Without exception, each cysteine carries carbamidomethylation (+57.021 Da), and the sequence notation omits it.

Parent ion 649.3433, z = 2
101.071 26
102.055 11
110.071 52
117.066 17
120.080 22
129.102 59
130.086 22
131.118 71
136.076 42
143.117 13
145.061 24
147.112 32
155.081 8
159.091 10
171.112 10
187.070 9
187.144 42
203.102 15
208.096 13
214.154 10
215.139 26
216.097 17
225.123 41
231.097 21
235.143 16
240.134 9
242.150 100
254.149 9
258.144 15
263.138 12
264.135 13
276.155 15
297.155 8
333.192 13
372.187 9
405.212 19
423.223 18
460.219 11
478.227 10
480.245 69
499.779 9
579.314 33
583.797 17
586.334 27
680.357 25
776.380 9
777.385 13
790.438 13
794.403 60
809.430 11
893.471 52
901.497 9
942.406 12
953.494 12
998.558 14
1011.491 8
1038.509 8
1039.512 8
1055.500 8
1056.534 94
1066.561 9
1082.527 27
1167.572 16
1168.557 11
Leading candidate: IQYVNTVGFEK 99%
Elemental formula: C60H92N14O18 | Precursor mass error: +0.5 ppm | Share of listed intensity explained: 59% | Source protein: Uncharacterized protein (MEDL_22038, A0A8S3RGU2) | Observed mass: 1296.672 Da | Residues whose order the peaks leave open: I1-Q2
Peak annotations: b(2) 242.150 | y(9) 1056.534 | y(4) 480.245 | y(7) 794.403 | y(1)-H2O 129.102 | y(8) 893.471 | imm(Y) 136.076 | b(2)-NH3 225.123 | y(5) 579.314 | y(1) 147.112 | imm(Q) 101.071 | y(6) 680.357 | imm(F) 120.080 | y(1)-NH3 130.086 | b(3) 405.212 | y(3) 423.223 | int(NT) 216.097 | y(10)-H2O 2+ 583.797 | int(YV-CO) 235.143 | y(10)-NH3 1167.572 | y(2) 276.155 | y(2)-H2O 258.144 | int(YV) 263.138 | imm(E) 102.055 | a(2) 214.154 | int(YVNT) 478.227 | int(NTVG) 372.187 | y(9)-NH3 1039.512

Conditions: The biological material was derived from Mytilus edulis. Recorded for this sample: material: digestive gland mitochondria; extract: phosphoprotein enrichment; treatment: normoxic control. Enzymatic digestion was performed using trypsin. Acquired on Q Exactive.